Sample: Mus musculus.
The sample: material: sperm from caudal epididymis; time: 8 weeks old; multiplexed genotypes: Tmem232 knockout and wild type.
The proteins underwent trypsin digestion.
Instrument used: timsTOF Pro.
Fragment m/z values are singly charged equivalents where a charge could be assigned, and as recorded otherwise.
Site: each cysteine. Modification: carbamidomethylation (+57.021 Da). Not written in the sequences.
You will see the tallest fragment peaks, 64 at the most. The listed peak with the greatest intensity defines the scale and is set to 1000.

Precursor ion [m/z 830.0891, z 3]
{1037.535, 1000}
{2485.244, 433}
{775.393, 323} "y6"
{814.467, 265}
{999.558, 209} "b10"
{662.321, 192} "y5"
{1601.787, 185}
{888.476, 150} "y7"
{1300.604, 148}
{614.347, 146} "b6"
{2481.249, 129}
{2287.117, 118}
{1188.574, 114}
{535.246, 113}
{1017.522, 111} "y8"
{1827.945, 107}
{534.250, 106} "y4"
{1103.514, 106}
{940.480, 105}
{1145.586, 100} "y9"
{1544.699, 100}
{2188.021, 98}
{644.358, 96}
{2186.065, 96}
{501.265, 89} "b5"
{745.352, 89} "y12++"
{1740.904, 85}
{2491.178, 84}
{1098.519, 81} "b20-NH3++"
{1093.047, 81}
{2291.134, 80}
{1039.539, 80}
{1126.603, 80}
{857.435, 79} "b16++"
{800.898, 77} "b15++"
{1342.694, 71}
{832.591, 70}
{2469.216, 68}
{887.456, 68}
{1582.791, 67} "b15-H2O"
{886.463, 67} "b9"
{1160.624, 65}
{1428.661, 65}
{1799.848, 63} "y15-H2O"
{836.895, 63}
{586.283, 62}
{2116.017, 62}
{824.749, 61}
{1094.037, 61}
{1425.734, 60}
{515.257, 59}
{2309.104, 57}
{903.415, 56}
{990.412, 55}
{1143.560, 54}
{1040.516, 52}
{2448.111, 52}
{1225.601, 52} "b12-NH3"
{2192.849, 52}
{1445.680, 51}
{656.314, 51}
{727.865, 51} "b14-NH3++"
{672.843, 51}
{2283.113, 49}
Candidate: KDVASLGSQLQDTQELLQEETR
Match confidence: 90%
PTMs: none
Formula: C103H174N30O41
Monoisotopic mass: 2487.2453 Da
Mass error: +0.1 ppm
Matched intensity: 29%